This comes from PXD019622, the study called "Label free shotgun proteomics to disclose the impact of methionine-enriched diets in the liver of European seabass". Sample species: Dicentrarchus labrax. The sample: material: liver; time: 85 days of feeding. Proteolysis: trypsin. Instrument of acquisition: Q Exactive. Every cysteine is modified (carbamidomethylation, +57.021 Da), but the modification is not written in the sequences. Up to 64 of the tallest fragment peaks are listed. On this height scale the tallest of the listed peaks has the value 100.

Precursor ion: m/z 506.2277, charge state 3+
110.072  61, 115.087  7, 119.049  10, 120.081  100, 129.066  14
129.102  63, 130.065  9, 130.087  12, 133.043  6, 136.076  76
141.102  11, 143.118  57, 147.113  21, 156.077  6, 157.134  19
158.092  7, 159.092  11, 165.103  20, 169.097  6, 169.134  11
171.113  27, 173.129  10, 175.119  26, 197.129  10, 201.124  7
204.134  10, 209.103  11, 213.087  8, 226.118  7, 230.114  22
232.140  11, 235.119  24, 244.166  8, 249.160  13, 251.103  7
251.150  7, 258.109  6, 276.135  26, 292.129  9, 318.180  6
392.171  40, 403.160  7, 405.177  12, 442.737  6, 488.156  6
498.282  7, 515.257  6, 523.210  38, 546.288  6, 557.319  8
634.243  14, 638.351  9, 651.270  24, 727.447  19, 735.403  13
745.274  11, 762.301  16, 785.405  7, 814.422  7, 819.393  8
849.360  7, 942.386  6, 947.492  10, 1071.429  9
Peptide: AVFQEYQQMCGR [0.99]
Modified residues: only the fixed ones; Elemental formula: C64H97N19O20S2; Calculated mass: 1515.6599 Da; Matched intensity: 50%; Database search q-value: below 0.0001; Order taken from the database: A1-V2, Y6-Q7
Assignments: 120.081: immonium F | 133.043: immonium C(cam) | 136.076: immonium Y | 143.118: a2 | 158.092: y1-NH3 | 171.113: b2 | 175.119: y1 | 230.114: int QE-CO | 232.140: y2 | 258.109: int QE | 276.135: int FQ | 292.129: int YQ | 318.180: b3 | 392.171: y3 | 405.177: int FQE | 523.210: y4 | 634.243: y5-NH3 | 651.270: y5 | 762.301: y6-NH3 | 942.386: y7 | 1071.429: y8